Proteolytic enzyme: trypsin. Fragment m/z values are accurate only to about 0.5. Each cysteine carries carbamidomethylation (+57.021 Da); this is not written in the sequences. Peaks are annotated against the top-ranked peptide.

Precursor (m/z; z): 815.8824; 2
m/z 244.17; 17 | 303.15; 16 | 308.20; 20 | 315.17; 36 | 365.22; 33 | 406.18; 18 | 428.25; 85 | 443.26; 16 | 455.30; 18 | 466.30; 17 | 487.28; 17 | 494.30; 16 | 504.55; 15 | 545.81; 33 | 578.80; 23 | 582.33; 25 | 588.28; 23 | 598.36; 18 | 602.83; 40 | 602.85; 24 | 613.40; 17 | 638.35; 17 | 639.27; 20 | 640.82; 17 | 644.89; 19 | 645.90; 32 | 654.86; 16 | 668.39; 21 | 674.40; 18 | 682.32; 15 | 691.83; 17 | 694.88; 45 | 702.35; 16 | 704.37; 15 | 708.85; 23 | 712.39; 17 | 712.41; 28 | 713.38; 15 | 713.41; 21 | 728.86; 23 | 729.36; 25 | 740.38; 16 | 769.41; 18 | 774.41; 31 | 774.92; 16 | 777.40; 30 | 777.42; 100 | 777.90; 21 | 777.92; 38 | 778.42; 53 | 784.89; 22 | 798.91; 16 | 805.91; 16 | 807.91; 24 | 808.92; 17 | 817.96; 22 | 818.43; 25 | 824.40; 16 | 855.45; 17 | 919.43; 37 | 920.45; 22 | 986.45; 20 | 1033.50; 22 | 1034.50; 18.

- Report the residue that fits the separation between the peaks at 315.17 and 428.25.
  Difference 113.08, in line with leucine or isoleucine (L/I) (residue mass 113.08).

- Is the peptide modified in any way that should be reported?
  Yes. Present: oxidation on M14.

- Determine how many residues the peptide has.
  Residue count: 15.

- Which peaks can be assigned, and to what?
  {"303.15": "y2", "588.28": "y5", "919.43": "y8", "1033.50": "y9", "244.17": "b2", "315.17": "b3", "428.25": "b4", "598.36": "b6", "712.41": "b7", "713.38": "b7 iso1", "920.45": "y8 iso1", "1034.50": "y9 iso1"}

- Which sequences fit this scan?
  NEALGLNPPHGLDM[Oxidation]H 0.98

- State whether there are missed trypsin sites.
  No site was missed.